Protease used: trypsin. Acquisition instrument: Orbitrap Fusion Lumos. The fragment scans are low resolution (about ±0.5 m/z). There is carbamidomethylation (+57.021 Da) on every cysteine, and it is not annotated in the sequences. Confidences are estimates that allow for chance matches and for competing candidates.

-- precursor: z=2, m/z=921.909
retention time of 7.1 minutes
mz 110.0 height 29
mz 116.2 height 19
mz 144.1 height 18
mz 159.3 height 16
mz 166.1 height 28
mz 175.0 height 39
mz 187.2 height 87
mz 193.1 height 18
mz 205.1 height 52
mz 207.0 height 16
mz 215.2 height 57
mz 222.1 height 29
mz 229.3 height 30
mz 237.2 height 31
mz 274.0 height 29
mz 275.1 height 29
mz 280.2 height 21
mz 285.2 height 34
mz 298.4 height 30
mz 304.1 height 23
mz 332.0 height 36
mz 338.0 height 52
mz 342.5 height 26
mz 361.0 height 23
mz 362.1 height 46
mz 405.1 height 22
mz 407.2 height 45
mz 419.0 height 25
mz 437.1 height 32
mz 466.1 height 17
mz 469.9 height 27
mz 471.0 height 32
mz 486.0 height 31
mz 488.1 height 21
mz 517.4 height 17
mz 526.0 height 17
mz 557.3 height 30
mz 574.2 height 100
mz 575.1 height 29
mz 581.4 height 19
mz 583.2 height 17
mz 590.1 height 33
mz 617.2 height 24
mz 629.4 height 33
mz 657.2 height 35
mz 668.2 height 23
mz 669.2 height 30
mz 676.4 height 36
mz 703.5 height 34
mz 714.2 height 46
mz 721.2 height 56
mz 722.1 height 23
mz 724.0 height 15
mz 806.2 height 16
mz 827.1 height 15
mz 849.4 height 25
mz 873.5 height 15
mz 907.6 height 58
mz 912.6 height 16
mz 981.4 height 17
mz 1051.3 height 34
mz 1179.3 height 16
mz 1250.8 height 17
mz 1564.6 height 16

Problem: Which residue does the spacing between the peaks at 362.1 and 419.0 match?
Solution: Gap: 56.9 | Match: glycine (G) | Residue mass: 57.0

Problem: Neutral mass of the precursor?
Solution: 1841.803 Da = 2 × (m/z − 1.00728).

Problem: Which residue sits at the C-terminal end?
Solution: Arginine [R].

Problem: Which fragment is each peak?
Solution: 110.0 -> immonium H; 175.0 -> y1; 187.2 -> a2; 215.2 -> b2; 338.0 -> y2; 362.1 -> b3; 419.0 -> b4; 437.1 -> y3; 488.1 -> b5-H2O; 517.4 -> y9-H2O^2; 574.2 -> y4; 581.4 -> y11-H2O^2; 590.1 -> y11^2; 669.2 -> y13^2; 721.2 -> b8 or y5; 849.4 -> b10; 907.6 -> y7; 912.6 -> precursor-H2O^2; 1051.3 -> y9; 1179.3 -> y11; 1250.8 -> y12

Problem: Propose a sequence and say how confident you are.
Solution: DVM(ox)GSSAGAGSGEFHVYR
Est. probability: 0.99